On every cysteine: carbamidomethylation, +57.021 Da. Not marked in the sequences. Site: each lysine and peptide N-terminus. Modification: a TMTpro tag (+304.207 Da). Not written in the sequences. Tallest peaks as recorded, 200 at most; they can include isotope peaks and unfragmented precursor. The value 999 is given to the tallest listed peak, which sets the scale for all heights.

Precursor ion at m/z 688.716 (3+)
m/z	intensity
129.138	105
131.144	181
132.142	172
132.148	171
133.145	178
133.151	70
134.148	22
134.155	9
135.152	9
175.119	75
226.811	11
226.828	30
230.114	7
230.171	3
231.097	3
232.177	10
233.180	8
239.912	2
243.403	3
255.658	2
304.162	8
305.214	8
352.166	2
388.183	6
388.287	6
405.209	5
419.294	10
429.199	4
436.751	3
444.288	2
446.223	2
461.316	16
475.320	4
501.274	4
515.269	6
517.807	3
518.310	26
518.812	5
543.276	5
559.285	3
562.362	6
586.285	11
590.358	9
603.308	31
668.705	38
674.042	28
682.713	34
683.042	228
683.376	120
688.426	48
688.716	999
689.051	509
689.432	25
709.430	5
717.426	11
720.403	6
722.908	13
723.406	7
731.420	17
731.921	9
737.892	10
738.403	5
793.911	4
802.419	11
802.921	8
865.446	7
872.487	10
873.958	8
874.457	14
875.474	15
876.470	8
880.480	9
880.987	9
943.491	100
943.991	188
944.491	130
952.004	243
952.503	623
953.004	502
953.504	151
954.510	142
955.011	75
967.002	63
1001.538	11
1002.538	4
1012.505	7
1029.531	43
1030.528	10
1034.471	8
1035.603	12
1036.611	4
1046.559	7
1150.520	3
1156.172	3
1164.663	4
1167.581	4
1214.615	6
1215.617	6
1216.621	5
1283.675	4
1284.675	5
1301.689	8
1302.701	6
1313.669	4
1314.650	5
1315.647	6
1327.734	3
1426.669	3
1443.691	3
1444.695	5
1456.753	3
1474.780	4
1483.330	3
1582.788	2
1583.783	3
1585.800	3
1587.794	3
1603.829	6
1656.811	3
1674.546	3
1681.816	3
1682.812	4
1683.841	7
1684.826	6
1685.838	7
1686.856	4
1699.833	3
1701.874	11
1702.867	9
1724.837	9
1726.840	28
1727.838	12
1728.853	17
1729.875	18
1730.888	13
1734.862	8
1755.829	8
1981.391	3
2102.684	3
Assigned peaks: 175.119 -> y1 +R | 304.162 -> y2 +E | 405.209 -> y3 +T | 603.308 -> y5 +PT | 1035.603 -> y6 +K | 518.310 -> y6^2 | 1164.663 -> y7 +E | 1474.780 -> y9 +FY | 737.892 -> y9^2 | 1603.829 -> y10 +E | 802.419 -> y10^2 | 461.316 -> b1 +R | 590.358 -> b2 +E | 1029.531 -> b5 +FYE | 515.269 -> b5^2 | 731.420 -> b6^2 +K | 388.183 -> y3-17 | 586.285 -> y5-17 | 793.911 -> y10-17^2 | 720.403 -> b3-17 | 1012.505 -> b5-17 | 722.908 -> b6-17^2 | 872.487 -> b9-17^2 | 562.362 -> a2 | 709.430 -> a3 | 1001.538 -> a5 | 682.713 -> precursor-18^3 | 683.042 -> precursor-17^3 | 688.716 -> precursor^3 | 429.199 -> int. PTTE | 305.214 -> tag ion | 129.138 -> reporter ion | 131.144 -> reporter ion | 132.142 -> reporter ion | 132.148 -> reporter ion | 133.145 -> reporter ion | 133.151 -> reporter ion | 134.148 -> reporter ion | 134.155 -> reporter ion | 135.152 -> reporter ion | 518.812 -> y6^2 M+1 | 683.376 -> precursor-17^3 M+1 | 689.051 -> precursor^3 M+1 | 723.406 -> b6-17^2 M+1 | 731.921 -> b6^2 M+1 | 802.921 -> y10^2 M+1 | 1002.538 -> a5 M+1 | 1030.528 -> b5 M+1 | 1036.611 -> y6 M+1
Plausible peptides:
  REFYEKPTTER, probability 99%
Formula: C80[13C]14H148N20[15N]4O27; Precursor neutral mass: 2063.126 Da; Order taken from the database: F3-Y4, P7-T8

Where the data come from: For digestion, trypsin was used. Instrument of acquisition: Orbitrap Fusion Lumos.